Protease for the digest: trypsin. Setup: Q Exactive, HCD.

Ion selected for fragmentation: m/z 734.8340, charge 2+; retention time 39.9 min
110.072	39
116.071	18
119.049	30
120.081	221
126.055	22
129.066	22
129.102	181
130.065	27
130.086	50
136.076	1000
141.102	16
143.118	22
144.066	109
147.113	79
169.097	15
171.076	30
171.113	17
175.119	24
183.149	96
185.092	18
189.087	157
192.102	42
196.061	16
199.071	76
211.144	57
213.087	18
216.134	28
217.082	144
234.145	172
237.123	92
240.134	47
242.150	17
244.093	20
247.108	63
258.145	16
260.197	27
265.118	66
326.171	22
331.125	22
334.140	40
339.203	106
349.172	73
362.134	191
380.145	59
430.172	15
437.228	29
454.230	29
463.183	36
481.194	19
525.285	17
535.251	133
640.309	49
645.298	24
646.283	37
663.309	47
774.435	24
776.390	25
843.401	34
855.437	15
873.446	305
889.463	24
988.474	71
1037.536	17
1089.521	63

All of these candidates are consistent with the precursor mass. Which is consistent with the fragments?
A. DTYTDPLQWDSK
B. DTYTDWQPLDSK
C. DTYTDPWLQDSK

Answer A: DTYTDPLQWDSK. Matched b and y ion counts: 13 for A, 10 for B and 11 for C.

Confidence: 99%
Fragment matches:
147.113 → y1
234.145 → y2
349.172 → y3
535.251 → y4
663.309 → y5
776.390 → y6
873.446 → y7
437.228 → y7++
988.474 → y8
1089.521 → y9
217.082 → b2
380.145 → b3
481.194 → b4
129.102 → y1-H2O
130.086 → y1-NH3
216.134 → y2-H2O
645.298 → y5-H2O
646.283 → y5-NH3
855.437 → y7-H2O
199.071 → b2-H2O
362.134 → b3-H2O
463.183 → b4-H2O
189.087 → a2
183.149 → int PL-CO
185.092 → int DP-CO
211.144 → int PL
213.087 → int DP
237.123 → int TY-CO
242.150 → int LQ
247.108 → int TY-H2O
265.118 → int TY
326.171 → int DPL
339.203 → int PLQ
430.172 → int QWD
454.230 → int DPLQ
525.285 → int PLQW
640.309 → int PLQWD
136.076 → imm Y